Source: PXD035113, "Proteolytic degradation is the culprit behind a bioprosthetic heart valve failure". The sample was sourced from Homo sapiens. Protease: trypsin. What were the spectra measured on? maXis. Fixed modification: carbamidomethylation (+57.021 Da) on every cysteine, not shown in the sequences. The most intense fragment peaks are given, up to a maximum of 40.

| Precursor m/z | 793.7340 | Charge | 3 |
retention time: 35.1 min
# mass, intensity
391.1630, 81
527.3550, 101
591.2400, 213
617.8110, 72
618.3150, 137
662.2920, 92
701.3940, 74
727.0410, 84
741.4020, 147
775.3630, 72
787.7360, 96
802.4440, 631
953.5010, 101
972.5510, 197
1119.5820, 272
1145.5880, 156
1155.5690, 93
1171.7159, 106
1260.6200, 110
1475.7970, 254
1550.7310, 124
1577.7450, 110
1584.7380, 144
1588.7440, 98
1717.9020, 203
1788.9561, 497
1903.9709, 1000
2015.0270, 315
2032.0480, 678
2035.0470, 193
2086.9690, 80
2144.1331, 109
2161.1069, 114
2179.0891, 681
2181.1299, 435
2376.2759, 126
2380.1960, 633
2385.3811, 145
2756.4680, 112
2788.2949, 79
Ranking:
1. AEFQDALEKLN(+0.98)M(+15.99)GITDLQGLR, probability 99%
PTMs: deamidation on N11 and oxidation on M12 | Molecular formula: C102H167N27O36S | Monoisotopic mass: 2378.1788 Da | Matched intensity: 66% | Cleavages seen: 12 of 20 | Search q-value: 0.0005 | Order not shown by the fragments: A1-E2, K9-L10, G13-I14, D16-R21
Peak annotations: 391.1630 int(FQD), 591.2400 b5+, 617.8110 y11++, 701.3940 y6+, 727.0410 y19+++, 775.3630 b7+, 787.7360 precursor-H2O+++, 802.4440 y7+, 972.5510 y9+, 1119.5820 y10+, 1145.5880 b10+, 1260.6200 b11+, 1475.7970 y13+, 1577.7450 b14+, 1717.9020 y15+, 1788.9561 y16+, 1903.9709 y17+, 2015.0270 y18-NH3+, 2032.0480 y18+, 2161.1069 y19-H2O+, 2179.0891 y19+